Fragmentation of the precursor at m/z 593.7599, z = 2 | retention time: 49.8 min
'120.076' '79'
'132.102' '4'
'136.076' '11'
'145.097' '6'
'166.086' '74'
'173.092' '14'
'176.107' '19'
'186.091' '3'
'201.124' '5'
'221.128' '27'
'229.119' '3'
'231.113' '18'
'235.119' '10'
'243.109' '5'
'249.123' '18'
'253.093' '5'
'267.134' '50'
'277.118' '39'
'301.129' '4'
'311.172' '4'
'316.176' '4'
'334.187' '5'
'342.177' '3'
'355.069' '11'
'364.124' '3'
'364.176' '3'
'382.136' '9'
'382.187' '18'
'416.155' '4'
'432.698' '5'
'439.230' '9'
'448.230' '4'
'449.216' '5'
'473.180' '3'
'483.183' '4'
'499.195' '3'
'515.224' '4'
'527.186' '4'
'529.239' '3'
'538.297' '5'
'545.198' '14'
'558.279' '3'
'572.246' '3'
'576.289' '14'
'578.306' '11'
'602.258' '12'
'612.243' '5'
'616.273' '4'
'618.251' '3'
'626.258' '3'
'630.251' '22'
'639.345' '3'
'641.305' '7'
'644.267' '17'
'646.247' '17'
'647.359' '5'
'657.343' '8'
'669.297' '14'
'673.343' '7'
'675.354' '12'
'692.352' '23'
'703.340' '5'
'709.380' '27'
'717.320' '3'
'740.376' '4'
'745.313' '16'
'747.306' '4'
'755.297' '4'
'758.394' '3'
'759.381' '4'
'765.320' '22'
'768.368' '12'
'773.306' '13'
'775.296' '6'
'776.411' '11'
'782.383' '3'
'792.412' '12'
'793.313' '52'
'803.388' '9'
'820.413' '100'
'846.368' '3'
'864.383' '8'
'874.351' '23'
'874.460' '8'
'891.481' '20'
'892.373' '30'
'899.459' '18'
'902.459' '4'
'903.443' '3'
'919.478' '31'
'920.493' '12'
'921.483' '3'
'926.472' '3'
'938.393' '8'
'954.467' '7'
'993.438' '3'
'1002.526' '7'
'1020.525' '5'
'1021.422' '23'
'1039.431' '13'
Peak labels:
y1 166.09
y7 938.39
y8 1039.43
b2 249.12
b5 630.25
b6 793.31
b7 892.37
b8 1021.42
y2-18 277.12
b2-18 231.11
b5-18 612.24
b6-18 775.30
a2 221.13
a5 602.26
a6 765.32
a7 864.38
int(EDH-18) 364.12
int(EDH) 382.14
int(DHY) 416.16
int(TEDH) 483.18
int(DHYV) 515.22
int(HYVE) 529.24
int(EDHY) 545.20
Imm-Y 136.08
Best match: FTEDHYVEF 95%
Calculated mass: 1185.4979 Da
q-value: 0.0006
Protein match: DDB1- and CUL4-associated factor 1 (DCAF1, Q9Y4B6)
Residues: 1176-1184
Organism: Homo sapiens
Neutral mass: 1185.505 Da
Residues the ladder does not order: E3-H5
Looks chimeric with: FPHPVNQVTF, 2+, precursor 593.31. Ions: y2 267.13, b3 382.19, b5 578.31, b6 692.35, b7 820.41, b8 919.48, b9 1020.53

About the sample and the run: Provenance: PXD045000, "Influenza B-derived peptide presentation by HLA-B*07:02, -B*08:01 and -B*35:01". The sample comes from Homo sapiens. Conditions of this sample: strain: C1R.B*35:01; material: B-lymphoblastoid cells; genotype: transfected with HLA-B*35:01; treatment: uninfected; extract: HLA class I peptides immunopurified with W6/32 antibody; fraction: pool 1. Sample preparation did not include digestion with a protease. For these measurements the instrument was Q Exactive.